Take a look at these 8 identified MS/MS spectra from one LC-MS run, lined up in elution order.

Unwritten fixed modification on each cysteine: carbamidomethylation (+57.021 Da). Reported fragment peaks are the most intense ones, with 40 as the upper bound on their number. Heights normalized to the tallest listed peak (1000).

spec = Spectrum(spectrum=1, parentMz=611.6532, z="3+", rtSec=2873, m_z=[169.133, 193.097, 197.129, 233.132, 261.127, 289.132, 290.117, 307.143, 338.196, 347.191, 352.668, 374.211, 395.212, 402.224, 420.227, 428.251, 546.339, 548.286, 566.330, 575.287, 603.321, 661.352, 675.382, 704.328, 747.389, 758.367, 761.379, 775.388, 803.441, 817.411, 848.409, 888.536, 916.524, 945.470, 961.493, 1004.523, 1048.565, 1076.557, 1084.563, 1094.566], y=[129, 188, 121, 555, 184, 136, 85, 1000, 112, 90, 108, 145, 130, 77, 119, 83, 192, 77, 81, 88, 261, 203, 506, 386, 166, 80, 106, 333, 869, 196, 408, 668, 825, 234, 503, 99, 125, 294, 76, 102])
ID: KAEVM(+15.99)EIQINGGSIAEK (confidence 99%)
Mods: oxidation on M5
Theoretical neutral mass: 1831.9350 Da
Precursor error: +1.5 ppm
Order taken from the database: K1-V4, G11-I14, A15-K17
Peak assignments:
347.191,y3+
352.668,b6++
428.251,b4+
575.287,b5+
661.352,y7+
704.328,b6+
758.367,y8-NH3+
775.388,y8+
817.411,b7+
945.470,b8+
Probable second peptide in the scan: RLYLEQICK (2+, m/z 611.84): y2+ 307.143, y3+ 420.227, b4+ 546.339, y4+ 548.286, b5+ 675.382, b6+ 803.441, b7+ 916.524, b8+ 1076.557

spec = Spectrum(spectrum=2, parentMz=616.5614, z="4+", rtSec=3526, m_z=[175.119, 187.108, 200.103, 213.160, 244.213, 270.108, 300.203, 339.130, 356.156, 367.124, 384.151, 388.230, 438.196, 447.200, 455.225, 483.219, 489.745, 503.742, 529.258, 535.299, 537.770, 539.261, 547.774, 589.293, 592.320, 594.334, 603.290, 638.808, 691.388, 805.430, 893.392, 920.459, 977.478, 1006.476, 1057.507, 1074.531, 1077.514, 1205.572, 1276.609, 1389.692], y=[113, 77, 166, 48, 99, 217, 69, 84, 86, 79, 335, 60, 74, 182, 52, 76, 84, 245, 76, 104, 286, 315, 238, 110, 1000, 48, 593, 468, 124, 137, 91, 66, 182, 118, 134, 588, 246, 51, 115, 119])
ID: SVEMHHTALAQAIPGDNVGFNVR (confidence 99%)
Mods: none
Theoretical neutral mass: 2462.2125 Da
Precursor error: +1.6 ppm
Protein match: Elongation factor 1-alpha (EHI_052400, C4MAC9)
Location: 277-299
Order taken from the database: S1-V2, E3-A8, N21-V22
Peak assignments:
175.119,y1+
187.108,b2+
200.103,internal-AQ
270.108,internal-PGD
384.151,internal-PGDN
388.230,y3+
438.196,b8-H2O++
447.200,b8++
483.219,internal-PGDNV
503.742,b9++
529.258,y10-NH3++
535.299,y4+
537.770,y10++
539.261,b10++
592.320,y5+
603.290,b11++
638.808,b12++
691.388,y6+
805.430,y7+
893.392,b8+
920.459,y8+
977.478,y9+
1006.476,b9+
1057.507,y10-NH3+
1074.531,y10+
1077.514,b10+
1205.572,b11+
1276.609,b12+
1389.692,b13+

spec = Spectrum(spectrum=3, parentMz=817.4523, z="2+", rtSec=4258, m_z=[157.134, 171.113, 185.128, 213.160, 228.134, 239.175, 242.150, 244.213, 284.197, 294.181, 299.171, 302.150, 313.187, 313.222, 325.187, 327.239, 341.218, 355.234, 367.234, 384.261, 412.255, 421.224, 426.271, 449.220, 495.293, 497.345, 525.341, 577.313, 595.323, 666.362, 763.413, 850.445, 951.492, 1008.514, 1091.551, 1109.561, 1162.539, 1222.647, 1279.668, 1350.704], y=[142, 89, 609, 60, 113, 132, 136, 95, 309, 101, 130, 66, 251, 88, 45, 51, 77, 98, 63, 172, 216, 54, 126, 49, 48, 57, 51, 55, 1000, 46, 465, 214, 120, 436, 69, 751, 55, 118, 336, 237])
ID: IAVAGITGTSPAPGFFK (confidence 99%)
Mods: none
Theoretical neutral mass: 1632.8875 Da
Precursor error: +1.5 ppm
Protein match: Actin-related protein 2/3 complex subunit 4 (EHI_030820, C4LSV0)
Location: 171-187
Order taken from the database: I1-A2, P13-F15, F16-K17
Peak assignments:
157.134,a2+
171.113,internal-AV
185.128,b2+
228.134,internal-VAG
242.150,internal-AVA
284.197,b3+
294.181,y2+
299.171,internal-AVAG
302.150,internal-PGF
327.239,a4+
341.218,internal-VAGI
355.234,b4+
384.261,a5+
412.255,b5+
449.220,internal-PGFF
497.345,a6+
525.341,b6+
595.323,y5+
666.362,y6+
763.413,y7+
850.445,y8+
951.492,y9+
1008.514,y10+
1091.551,y11-H2O+
1109.561,y11+
1222.647,y12+
1279.668,y13+
1350.704,y14+

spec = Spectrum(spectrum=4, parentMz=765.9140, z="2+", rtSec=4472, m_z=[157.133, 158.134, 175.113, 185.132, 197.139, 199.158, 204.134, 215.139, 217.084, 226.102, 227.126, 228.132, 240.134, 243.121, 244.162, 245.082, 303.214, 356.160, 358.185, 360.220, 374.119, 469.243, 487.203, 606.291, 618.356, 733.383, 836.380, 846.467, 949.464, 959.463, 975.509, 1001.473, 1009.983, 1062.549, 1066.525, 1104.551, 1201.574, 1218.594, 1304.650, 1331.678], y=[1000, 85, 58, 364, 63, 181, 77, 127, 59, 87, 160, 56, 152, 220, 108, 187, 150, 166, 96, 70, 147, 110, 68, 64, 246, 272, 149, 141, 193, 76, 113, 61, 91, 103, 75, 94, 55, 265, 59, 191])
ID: ILNQLLTEMDGVGK (confidence 90%)
Mods: none
Theoretical neutral mass: 1529.8123 Da
Precursor error: +0.7 ppm
Protein match: Cdc48-like protein, putative (EHI_176970, C4LY22)
Location: 599-612
Order taken from the database: N3-Q4, T7-E8, M9-D10, G11-V12, G13-K14
Peak assignments:
204.134,y2+
360.220,y4+
606.291,y6+
836.380,y8+
949.464,y9+
1062.549,y10+
1304.650,y12+

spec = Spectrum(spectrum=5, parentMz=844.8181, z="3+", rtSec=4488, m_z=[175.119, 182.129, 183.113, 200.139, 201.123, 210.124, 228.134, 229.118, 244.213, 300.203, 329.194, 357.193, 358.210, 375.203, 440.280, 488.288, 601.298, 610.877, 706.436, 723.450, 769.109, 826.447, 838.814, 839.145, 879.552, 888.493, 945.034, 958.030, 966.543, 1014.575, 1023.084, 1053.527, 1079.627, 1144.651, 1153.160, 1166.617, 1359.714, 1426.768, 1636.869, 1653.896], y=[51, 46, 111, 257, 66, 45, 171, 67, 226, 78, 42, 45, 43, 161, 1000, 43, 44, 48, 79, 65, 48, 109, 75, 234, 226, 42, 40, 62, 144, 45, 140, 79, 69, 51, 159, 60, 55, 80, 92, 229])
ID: QVFIIGATNRPDILDPALLRPGR (confidence 90%)
Mods: none
Theoretical neutral mass: 2531.4336 Da
Precursor error: -0.5 ppm
Protein match: Cdc48-like protein, putative (EHI_176970, C4LY22)
Location: 615-637
Order taken from the database: Q1-V2, G6-D12, I13-D15, P16-R20, P21-G22
Peak assignments:
175.119,y1+
200.139,a2+
201.123,internal-DI-CO
210.124,b2-H2O+
228.134,b2+
229.118,internal-DI
329.194,y3+
357.193,b3-H2O+
375.203,b3+
440.280,y8++
488.288,b4+
610.877,y11++
769.109,y21+++
838.814,p-H2O+++
839.145,p-NH3+++
879.552,y8+
958.030,y18-NH3++
966.543,y18++
1014.575,y19-NH3++
1023.084,y19++
1079.627,y20++
1144.651,y21-NH3++
1153.160,y21++
1636.869,b15-NH3+
1653.896,b15+

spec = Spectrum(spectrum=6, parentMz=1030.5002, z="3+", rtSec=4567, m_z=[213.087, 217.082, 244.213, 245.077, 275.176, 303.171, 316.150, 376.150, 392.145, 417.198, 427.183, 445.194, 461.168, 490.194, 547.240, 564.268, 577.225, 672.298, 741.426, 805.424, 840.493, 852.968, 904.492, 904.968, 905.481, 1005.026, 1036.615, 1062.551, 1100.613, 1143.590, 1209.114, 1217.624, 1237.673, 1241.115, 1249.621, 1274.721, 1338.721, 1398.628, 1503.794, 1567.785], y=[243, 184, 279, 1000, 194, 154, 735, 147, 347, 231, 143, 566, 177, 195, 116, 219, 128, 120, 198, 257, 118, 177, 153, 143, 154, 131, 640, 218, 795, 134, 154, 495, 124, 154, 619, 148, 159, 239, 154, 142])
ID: SIDEFPDYNSIQLNDTHPVVGALELM(+15.99)R (confidence 90%)
Mods: oxidation on M26
Theoretical neutral mass: 3088.4812 Da
Precursor error: -0.8 ppm
Protein match: Alpha-1,4 glucan phosphorylase (EHI_138380, C4M3I0)
Location: 350-376
Order taken from the database: S1-D3, P6-D7, Y8-N9, S10-I11, Q12-L13, N14-D15, P18-V19, G21-R27
Peak assignments:
316.150,b3+
376.150,internal-PDY
392.145,internal-DEF
417.198,a4+
427.183,b4-H2O+
445.194,b4+
490.194,internal-PDYN
577.225,internal-PDYNS
741.426,y7-CH4SO+
805.424,y7+
840.493,y8-CH4SO+
904.492,y8+
904.968,y16++
1005.026,y18++
1036.615,y10-CH4SO+
1100.613,y10+
1143.590,y20++
1217.624,y22-CH4SO++
1237.673,y11+
1241.115,y22-NH3++
1249.621,y22++
1274.721,y12-CH4SO+
1338.721,y12+
1503.794,y14-CH4SO+
1567.785,y14+

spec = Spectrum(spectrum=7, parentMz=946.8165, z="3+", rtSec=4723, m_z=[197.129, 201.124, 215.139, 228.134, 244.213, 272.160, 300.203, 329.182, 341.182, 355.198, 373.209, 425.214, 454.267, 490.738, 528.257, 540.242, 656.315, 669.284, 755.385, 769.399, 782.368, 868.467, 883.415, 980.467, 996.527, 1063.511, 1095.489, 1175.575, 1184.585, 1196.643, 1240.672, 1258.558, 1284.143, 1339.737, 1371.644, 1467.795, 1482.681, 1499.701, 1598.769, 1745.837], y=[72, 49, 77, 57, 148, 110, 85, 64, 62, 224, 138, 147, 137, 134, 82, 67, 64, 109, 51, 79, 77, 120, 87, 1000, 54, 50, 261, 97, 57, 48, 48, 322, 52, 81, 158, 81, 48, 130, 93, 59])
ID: SAITVQLVSGHFVQIYDPTIEDSYR (confidence 99%)
Mods: none
Theoretical neutral mass: 2837.4236 Da
Precursor error: +1.4 ppm
Order taken from the database: S1-I3, V5-L7, V8-H11, S23-R25
Peak assignments:
197.129,internal-IT-H2O
201.124,internal-TV
215.139,internal-IT
228.134,internal-VQ
272.160,b3+
329.182,internal-TVQ
355.198,b4-H2O+
373.209,b4+
425.214,y3+
454.267,b5-H2O+
490.738,y8++
540.242,y4+
669.284,y5+
782.368,y6+
883.415,y7+
980.467,y8+
1063.511,y18++
1095.489,y9+
1175.575,y20-NH3++
1240.672,b12+
1258.558,y10+
1284.143,y22++
1339.737,b13+
1371.644,y11+
1467.795,b14+
1482.681,y12-NH3+
1499.701,y12+
1598.769,y13+
1745.837,y14+

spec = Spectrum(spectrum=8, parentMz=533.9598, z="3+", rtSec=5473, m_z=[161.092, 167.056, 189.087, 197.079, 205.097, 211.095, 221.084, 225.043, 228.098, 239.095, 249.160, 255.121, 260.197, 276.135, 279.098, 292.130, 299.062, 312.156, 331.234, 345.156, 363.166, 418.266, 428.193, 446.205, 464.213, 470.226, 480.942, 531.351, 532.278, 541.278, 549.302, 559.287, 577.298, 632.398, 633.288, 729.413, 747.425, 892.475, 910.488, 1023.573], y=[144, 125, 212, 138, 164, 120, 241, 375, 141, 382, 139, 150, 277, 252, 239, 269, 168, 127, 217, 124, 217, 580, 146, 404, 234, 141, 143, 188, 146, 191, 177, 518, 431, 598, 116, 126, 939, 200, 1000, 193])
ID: TSGFALIYDTLSALK (confidence 99%)
Mods: none
Theoretical neutral mass: 1598.8556 Da
Precursor error: +1.2 ppm
Order taken from the database: T1-S2, G3-A5, L14-K15
Peak assignments:
161.092,a2+
189.087,b2+
205.097,internal-GF
228.098,b3-H2O+
260.197,y2+
276.135,internal-GFA
279.098,internal-YD
292.130,internal-SGF
331.234,y3+
363.166,internal-SGFA
418.266,y4+
446.205,b5-H2O+
464.213,b5+
531.351,y5+
549.302,a6+
559.287,b6-H2O+
577.298,b6+
632.398,y6+
729.413,y7-H2O+
747.425,y7+
892.475,y8-H2O+
910.488,y8+
1023.573,y9+

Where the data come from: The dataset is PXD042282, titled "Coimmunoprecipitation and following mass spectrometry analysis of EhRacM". The sample was taken from Entamoeba histolytica HM-1:IMSS. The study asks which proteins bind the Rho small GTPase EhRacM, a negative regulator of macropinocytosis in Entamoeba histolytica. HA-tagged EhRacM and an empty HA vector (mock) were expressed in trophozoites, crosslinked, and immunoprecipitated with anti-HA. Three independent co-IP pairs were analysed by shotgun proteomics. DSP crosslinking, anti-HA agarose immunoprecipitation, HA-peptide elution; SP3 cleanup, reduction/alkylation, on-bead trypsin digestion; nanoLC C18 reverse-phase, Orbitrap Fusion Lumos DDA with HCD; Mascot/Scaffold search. Sample conditions: strain: HM-1:IMSS; material: trophozoites; genotype: empty vector (pEhEx-HA mock); treatment: DSP crosslinking; medium: BIS medium; extract: anti-HA co-immunoprecipitation eluate. Proteolysis: trypsin. The data come from Orbitrap Fusion Lumos.